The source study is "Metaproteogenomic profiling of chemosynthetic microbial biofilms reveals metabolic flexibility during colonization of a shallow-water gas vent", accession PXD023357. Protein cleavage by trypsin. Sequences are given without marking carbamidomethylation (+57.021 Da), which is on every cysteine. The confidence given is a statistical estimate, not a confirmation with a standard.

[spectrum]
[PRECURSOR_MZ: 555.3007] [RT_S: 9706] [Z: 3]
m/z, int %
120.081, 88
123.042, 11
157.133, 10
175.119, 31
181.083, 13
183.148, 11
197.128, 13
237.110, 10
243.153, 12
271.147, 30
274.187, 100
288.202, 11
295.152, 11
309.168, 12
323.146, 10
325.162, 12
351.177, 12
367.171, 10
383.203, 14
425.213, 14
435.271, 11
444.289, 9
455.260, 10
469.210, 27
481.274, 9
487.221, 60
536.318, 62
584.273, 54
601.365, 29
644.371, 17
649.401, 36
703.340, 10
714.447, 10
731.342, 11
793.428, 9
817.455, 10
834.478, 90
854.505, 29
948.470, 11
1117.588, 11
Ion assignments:
ion	m/z
y(1)	175.119
y(2)	288.202
y(3)	435.271
y(4)	536.318
y(5)	649.401
y(7)	834.478
b(2)	271.147
b(4)	487.221
b(5)	584.273
b(6)	731.342
y(7)-NH3	817.455
b(4)-H2O	469.210
a(2)	243.153
immonium F	120.081
Best match: [Delta:H(2)C(2)]-IMTDPFVGQLTFIR
ID confidence: highly likely, 90%
Other contenders: none close
Modified residues: an acetaldehyde adduct on the N-terminus
Calculated monoisotopic mass: 1662.8803 Da
Mass error: -0.0 ppm
Cleavages seen: 10 of 13
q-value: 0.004
Precursor neutral mass: 1662.880 Da